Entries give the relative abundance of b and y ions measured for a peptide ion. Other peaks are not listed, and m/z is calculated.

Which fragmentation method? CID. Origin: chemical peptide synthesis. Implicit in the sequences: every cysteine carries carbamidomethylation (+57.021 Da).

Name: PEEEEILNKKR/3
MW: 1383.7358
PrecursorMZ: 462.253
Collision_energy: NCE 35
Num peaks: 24
175.119 10 y1
216.158 1 y3²⁺
227.103 18 b2
273.180 2 y4²⁺
303.214 10 y2
329.722 7 y5²⁺
356.145 14 b3
386.264 57 y6²⁺
431.309 21 y3
450.785 32 y7²⁺
485.188 6 b4
515.306 18 y8²⁺
541.772 4 b9²⁺
545.352 32 y4
579.828 71 y9²⁺
605.819 6 b10²⁺
614.230 24 b5
644.349 100 y10²⁺
658.436 14 y5
727.314 17 b6
771.520 2 y6
840.399 2 b7
900.562 2 y7
1082.536 2 b9

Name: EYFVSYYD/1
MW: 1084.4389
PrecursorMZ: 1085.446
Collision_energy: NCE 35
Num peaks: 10
440.182 6 b3
460.171 2 y3
539.250 14 b4
547.203 10 y4
626.282 14 b5
646.272 11 y5
789.345 78 b6
793.340 15 y6
952.409 100 b7
956.404 2 y7

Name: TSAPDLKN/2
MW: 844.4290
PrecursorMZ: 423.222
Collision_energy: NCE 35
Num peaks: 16
133.061 9 y1
189.087 25 b2
245.137 3 y4²⁺
260.124 17 b3
261.156 7 y2
293.663 8 y5²⁺
329.182 40 y6²⁺
357.177 6 b4
374.240 24 y3
472.204 13 b5
489.267 5 y4
585.288 9 b6
586.320 100 y5
657.357 77 y6
713.383 16 b7
744.389 5 y7

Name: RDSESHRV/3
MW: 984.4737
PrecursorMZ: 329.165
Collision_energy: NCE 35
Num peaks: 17
118.086 1 y1
206.127 19 y3²⁺
244.609 4 b4²⁺
249.643 100 y4²⁺
272.135 25 b2
274.187 15 y2
288.125 3 b5²⁺
314.164 9 y5²⁺
356.654 3 b6²⁺
357.680 19 y6²⁺
359.167 16 b3
411.246 23 y3
415.194 1 y7²⁺
434.705 6 b7²⁺
488.210 47 b4
498.278 21 y4
575.242 5 b5

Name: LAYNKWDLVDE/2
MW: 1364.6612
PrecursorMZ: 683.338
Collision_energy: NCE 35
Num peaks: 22
263.087 45 y2
348.192 3 b3
362.156 8 y3
446.222 1 b7²⁺
462.235 5 b4
475.240 7 y4
502.764 6 b8²⁺
509.746 2 y8²⁺
552.298 23 b9²⁺
590.267 19 y5
591.277 39 y9²⁺
609.811 64 b10²⁺
626.796 28 y10²⁺
776.346 25 y6
891.436 16 b7
904.441 8 y7
1004.520 37 b8
1018.484 13 y8
1103.588 100 b9
1181.547 17 y9
1218.615 9 b10
1252.584 2 y10

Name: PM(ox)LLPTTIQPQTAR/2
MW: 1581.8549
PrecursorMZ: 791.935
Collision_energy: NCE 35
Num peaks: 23
245.095 6 b2
358.180 17 b3
407.233 3 y7²⁺
471.264 24 b4
475.262 1 y4
556.807 2 y10²⁺
568.316 1 b5
572.315 16 y5
613.349 2 y11²⁺
669.364 2 b6
700.374 12 y6
743.408 4 y13²⁺
770.412 15 b7
813.458 4 y7
883.496 8 b8
914.505 3 y8
1011.554 10 b9
1015.553 2 y9
1112.606 100 y10
1225.690 8 y11
1236.666 1 b11
1338.774 6 y12
1408.750 2 b13

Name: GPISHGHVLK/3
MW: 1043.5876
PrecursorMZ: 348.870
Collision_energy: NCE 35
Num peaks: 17
130.602 3 y2²⁺
147.113 6 y1
155.081 17 b2
246.632 1 b5²⁺
248.666 2 y4²⁺
260.197 3 y2
268.166 5 b3
277.176 5 y5²⁺
359.265 3 y3
389.222 55 y7²⁺
393.206 5 b8²⁺
445.764 100 y8²⁺
449.748 10 b9²⁺
492.257 2 b5
494.290 5 y9²⁺
496.324 2 y4
553.346 6 y5

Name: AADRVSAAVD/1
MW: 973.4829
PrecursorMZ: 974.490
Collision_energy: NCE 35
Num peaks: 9
414.210 8 b4
513.278 4 b5
600.310 2 b6
671.347 5 b7
717.389 92 y7
742.384 31 b8
832.416 7 y8
841.453 100 b9
903.453 3 y9

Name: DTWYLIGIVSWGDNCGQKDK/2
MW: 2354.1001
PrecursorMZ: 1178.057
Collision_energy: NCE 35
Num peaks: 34
390.235 4 y3
403.161 6 b3
518.293 4 y4
566.225 8 b4
575.315 8 y5
647.778 4 y11²⁺
679.309 18 b5
697.312 4 y12²⁺
735.345 12 y6
782.365 10 y14²⁺
792.393 14 b6
838.907 8 y15²⁺
849.414 98 b7
895.449 16 y16²⁺
962.498 27 b8
964.415 14 y8
976.980 20 y17²⁺
1021.437 51 y9
1047.491 18 b18²⁺
1061.567 25 b9
1070.020 8 y18²⁺
1105.005 18 b19²⁺
1120.544 39 y19²⁺
1148.599 33 b10
1207.516 31 y10
1294.548 90 y11
1334.678 4 b11
1393.616 69 y12
1506.701 18 y13
1563.722 100 y14
1620.769 4 b14
1676.806 25 y15
1780.800 2 b15
1789.890 10 y16

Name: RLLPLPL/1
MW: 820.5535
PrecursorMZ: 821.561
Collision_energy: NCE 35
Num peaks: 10
229.155 5 y2
270.192 11 b2
342.239 4 y3
383.277 44 b3
439.292 27 y4
480.329 11 b4
552.376 16 y5
593.413 100 b5
665.460 2 y6
690.466 41 b6

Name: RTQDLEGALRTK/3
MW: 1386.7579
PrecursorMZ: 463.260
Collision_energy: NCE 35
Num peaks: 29
147.113 2 y1
248.160 3 y2
251.124 4 b4²⁺
258.156 3 b2
259.176 6 y4²⁺
294.695 7 y5²⁺
307.666 5 b5²⁺
323.206 54 y6²⁺
372.188 6 b6²⁺
386.215 11 b3
387.727 12 y7²⁺
400.698 6 b7²⁺
404.262 12 y3
436.217 4 b8²⁺
444.269 34 y8²⁺
501.242 100 b4
501.783 23 y9²⁺
517.346 35 y4
565.812 3 y10²⁺
570.810 8 b10²⁺
588.383 13 y5
614.326 47 b5
616.336 3 y11²⁺
621.333 10 b11²⁺
645.404 78 y6
743.368 20 b6
774.447 19 y7
800.390 9 b7
871.427 3 b8

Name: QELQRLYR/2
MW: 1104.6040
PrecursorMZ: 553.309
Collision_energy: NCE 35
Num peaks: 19
175.119 21 y1
258.108 4 b2
304.187 2 y4²⁺
338.182 12 y2
368.217 3 y5²⁺
371.193 5 b3
384.722 2 b6²⁺
424.759 100 y6²⁺
451.266 19 y3
466.253 5 b7²⁺
489.280 9 y7²⁺
499.251 9 b4
607.367 3 y4
655.352 7 b5
735.426 5 y5
768.436 7 b6
848.510 5 y6
931.500 44 b7
977.553 8 y7

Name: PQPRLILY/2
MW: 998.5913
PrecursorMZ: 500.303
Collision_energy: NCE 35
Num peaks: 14
182.081 19 y1
226.119 37 b2
295.165 12 y2
296.682 3 b5²⁺
339.221 4 y5²⁺
353.224 7 b6²⁺
409.766 45 b7²⁺
451.777 1 y7²⁺
479.272 3 b4
592.357 3 b5
705.441 23 b6
774.487 100 y6
818.525 19 b7
902.546 2 y7

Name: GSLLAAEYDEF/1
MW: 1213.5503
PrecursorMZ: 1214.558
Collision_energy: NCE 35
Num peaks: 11
442.266 4 b5
513.303 4 b6
573.219 3 y4
642.346 16 b7
702.262 8 y5
773.299 11 y6
805.409 30 b8
844.336 5 y7
920.436 43 b9
1049.479 100 b10
1157.536 3 y10